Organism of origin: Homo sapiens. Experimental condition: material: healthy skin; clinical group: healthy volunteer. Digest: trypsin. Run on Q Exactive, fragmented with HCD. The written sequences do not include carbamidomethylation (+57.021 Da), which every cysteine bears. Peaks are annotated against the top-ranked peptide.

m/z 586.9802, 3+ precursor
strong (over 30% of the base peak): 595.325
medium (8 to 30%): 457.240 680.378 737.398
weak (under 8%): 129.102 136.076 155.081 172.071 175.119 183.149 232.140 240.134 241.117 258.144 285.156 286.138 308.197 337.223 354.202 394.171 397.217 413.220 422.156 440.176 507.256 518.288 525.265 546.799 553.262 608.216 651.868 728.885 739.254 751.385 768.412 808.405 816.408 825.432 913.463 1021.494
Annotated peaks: 175.119 y1+, 232.140 y2+, 768.412 y7+, 825.432 y8+, 413.220 y8++, 518.288 y10++, 546.799 y11++, 595.325 y12++, 651.868 y13++, 680.378 y14++, 737.398 y15++, 286.138 b3+, 751.385 y7-NH3+, 808.405 y8-NH3+, 728.885 y15-NH3++, 440.176 b5-NH3+, 553.262 b6-NH3+, 258.144 a3+, 155.081 internal PG, 172.071 internal NG, 285.156 internal GLN
Peptide: DGLNGLPGPIGP[Oxidation]P[Oxidation]GPRGR - very weak or DGLNGLPGPIGPP[Oxidation]GP[Oxidation]RGR - very weak
Measured neutral mass: 1757.919 Da